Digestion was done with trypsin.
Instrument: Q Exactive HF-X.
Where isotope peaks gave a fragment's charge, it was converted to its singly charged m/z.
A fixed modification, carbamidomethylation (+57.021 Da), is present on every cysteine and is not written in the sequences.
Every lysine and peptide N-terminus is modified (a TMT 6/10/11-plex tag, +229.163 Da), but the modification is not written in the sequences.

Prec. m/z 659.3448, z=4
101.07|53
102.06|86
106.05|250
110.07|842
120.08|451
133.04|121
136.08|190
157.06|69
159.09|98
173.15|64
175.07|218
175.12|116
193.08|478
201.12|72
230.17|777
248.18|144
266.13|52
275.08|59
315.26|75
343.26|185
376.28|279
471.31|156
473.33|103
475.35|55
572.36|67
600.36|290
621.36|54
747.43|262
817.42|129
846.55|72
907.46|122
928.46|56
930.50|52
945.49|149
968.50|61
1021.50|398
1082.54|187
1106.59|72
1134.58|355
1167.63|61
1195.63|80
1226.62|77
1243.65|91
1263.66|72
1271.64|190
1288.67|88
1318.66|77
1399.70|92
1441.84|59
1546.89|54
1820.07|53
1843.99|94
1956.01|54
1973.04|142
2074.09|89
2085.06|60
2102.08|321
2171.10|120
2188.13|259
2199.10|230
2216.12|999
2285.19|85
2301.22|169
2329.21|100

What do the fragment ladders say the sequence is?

The neutral mass calculated from the precursor m/z 659.3448 and charge 4+ is 2633.350 Da.

b series, read from the N-terminus, beginning at a proton (1.007):
b1 343.26: +342.25 = L/I with the terminal +229.16
b2 471.31: +128.05 = Q
b3 600.36: +129.05 = E
b4 747.43: +147.07 = F
b5 907.46: +160.03 = C(+57.02)
b6 1021.50: +114.04 = N
b7 1134.58: +113.08 = L/I
b8 1271.64: +137.06 = H
b9 1399.70: +128.06 = Q
b11 1843.99: +444.29 = a mass that would fit K(+229.16) + S
b12 1973.04: +129.05 = E
b13 2102.08: +129.04 = E
b14 2216.12: +114.04 = N
b15 2329.21: +113.09 = L/I
Remainder from the last b ion to MH+ minus water: 287.14 = a mass that would fit M + R, or T + W

These steps get as far as LQEFCNLHQ{444.29}EENL{287.14}, leaving the gaps open. L = Leu or Ile.

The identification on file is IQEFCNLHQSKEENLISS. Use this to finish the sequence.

444.29: SK(+229.16), 444.290 by calculation
287.14: ISS, 287.148 by calculation
Its calculated mass is 2633.352 Da, and the precursor gives 2633.350.

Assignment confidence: 99%
Peak annotations:
* 101.07 = Q immonium
* 102.06 = E immonium
* 106.05 = y1
* 110.07 = H immonium
* 120.08 = F immonium
* 133.04 = C(cam) immonium
* 175.07 = y2-H2O
* 193.08 = y2
* 201.12 = internal IS
* 230.17 = intact tag
* 266.13 = internal HQ
* 275.08 = internal CN
* 315.26 = a1
* 343.26 = b1
* 471.31 = b2
* 572.36 = a3
* 600.36 = b3
* 747.43 = b4
* 907.46 = b5
* 1021.50 = b6
* 1106.59 = a7
* 1134.58 = b7
* 1243.65 = a8
* 1271.64 = b8
* 1399.70 = b9
* 1843.99 = b11
* 1956.01 = b12-NH3
* 1973.04 = b12
* 2074.09 = a13
* 2085.06 = b13-NH3
* 2102.08 = b13
* 2188.13 = a14
* 2199.10 = b14-NH3
* 2216.12 = b14
* 2301.22 = a15
* 2329.21 = b15